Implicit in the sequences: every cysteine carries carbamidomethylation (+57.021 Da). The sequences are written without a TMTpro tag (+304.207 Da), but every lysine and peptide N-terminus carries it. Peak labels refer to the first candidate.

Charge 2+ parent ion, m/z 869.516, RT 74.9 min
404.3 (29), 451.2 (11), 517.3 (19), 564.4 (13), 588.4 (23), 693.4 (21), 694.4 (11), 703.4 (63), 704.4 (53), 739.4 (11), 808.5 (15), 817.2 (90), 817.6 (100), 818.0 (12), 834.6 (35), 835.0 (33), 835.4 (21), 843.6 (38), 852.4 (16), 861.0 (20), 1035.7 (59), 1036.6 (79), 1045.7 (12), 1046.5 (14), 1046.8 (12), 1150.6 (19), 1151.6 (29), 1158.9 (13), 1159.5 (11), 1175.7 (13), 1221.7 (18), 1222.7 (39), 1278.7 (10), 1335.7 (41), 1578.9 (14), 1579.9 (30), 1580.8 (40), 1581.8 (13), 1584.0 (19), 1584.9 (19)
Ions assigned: 451.2 [y1 +K], 564.4 [y2 +L], 693.4 [y3 +E], 808.5 [y4 +D], 1035.7 [y7 +GGI], 1150.6 [y8 +N[Deamidated]], 1221.7 [y9 +A], 404.3 [b1 +V], 517.3 [b2 +I], 588.4 [b3 +A], 703.4 [b4 +N[Deamidated]], 817.6 [b6 +GG], 1045.7 [b8 +ID], 694.4 [y3 M+1]
Matches: {"VIAN[Deamidated]GGIDELK": "secure"}
Modified residues: deamidation on N4
Chemical formula: C65[13C]14H134N14[15N]4O24
Monoisotopic mass: 1737.0169 Da
Backbone bonds with an ion: 9 of 10
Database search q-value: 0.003
Protein's organism: Streptomyces formicae

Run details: Sample from Streptomyces formicae. Recorded for this sample: material: whole-cell biomass; medium: SFM agar; time: 5 days growth. Enzyme used for proteolysis: trypsin. Spectra were recorded on Orbitrap Eclipse using CID fragmentation. Fragment m/z values are accurate only to about 0.5.